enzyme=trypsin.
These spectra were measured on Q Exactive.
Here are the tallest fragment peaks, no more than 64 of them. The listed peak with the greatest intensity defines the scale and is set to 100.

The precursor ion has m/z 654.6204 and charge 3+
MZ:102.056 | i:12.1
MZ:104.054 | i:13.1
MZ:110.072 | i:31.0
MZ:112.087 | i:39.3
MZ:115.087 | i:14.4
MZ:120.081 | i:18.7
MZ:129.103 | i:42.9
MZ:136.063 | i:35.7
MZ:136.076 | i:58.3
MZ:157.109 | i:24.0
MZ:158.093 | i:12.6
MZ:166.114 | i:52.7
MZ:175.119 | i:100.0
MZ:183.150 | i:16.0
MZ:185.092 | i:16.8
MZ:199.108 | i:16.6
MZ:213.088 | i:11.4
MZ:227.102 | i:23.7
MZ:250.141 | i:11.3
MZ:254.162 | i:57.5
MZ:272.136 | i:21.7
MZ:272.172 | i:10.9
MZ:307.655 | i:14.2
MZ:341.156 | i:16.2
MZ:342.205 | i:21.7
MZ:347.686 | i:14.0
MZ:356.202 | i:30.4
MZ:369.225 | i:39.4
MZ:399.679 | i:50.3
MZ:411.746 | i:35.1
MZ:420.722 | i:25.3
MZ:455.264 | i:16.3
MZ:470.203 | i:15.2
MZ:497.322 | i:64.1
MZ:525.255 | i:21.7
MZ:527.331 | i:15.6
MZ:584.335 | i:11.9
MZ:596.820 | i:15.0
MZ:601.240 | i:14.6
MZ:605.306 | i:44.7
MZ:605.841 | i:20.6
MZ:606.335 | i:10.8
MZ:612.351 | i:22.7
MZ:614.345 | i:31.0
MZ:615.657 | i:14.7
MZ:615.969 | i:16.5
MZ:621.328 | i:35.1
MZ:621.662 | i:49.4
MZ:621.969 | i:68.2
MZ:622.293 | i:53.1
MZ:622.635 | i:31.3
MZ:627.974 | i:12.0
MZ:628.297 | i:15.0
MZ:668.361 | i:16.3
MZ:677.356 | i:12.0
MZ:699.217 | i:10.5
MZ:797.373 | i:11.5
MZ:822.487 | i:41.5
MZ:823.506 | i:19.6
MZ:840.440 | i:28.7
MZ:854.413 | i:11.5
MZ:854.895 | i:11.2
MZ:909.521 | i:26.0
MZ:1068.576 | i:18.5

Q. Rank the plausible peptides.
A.
1. RDS(ph)EMLTPEEYAERR	almost certain, 99%

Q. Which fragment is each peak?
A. 175.119 = y1; 136.076 = imm. Y; 166.114 = y2++; 112.087 = imm. R-NH3; 157.109 = y1-H2O; 525.255 = y8++; 272.136 = b2; 341.156 = b3-H3PO4; 470.203 = b4-H3PO4; 601.240 = b5-H3PO4; 347.686 = y5++; 104.054 = imm. M; 158.093 = y1-NH3; 102.056 = imm. E; 699.217 = b5